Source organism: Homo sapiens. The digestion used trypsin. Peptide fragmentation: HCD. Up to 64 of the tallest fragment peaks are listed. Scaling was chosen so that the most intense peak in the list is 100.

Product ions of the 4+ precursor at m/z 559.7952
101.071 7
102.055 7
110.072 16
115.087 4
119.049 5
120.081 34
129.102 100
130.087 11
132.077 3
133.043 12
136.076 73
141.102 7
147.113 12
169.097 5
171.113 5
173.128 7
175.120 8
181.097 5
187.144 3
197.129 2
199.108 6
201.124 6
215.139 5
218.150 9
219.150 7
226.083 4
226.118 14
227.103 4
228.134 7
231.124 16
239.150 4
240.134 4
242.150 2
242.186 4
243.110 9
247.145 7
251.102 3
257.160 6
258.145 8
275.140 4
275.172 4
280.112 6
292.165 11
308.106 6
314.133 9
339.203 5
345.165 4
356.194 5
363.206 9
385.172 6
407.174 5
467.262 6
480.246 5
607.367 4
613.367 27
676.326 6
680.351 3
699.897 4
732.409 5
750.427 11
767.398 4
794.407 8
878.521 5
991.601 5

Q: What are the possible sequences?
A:
#1 YKAPTDYC[Carbamidomethyl]FVLKHPQIQK: 0.99

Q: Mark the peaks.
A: Imm-Q at 101.07, Imm-H at 110.07, Imm-F at 120.08, y_1-H2O at 129.10, y_1-NH3 at 130.09, Imm-C(cam) at 133.04, Imm-Y at 136.08, y_1 at 147.11, y_2-H2O at 257.16, y_2-NH3 at 258.15, b_2-NH3 at 275.14, y_2 at 275.17, b_2 at 292.17, internal PTD at 314.13, internal PQI at 339.20, b_3 at 363.21, internal APTD at 385.17, internal C[Carbamidomethyl]FV at 407.17, internal PQIQ at 467.26, y_5 at 613.37, b_6 at 676.33, y_6 at 750.43, y_7 at 878.52, y_8 at 991.60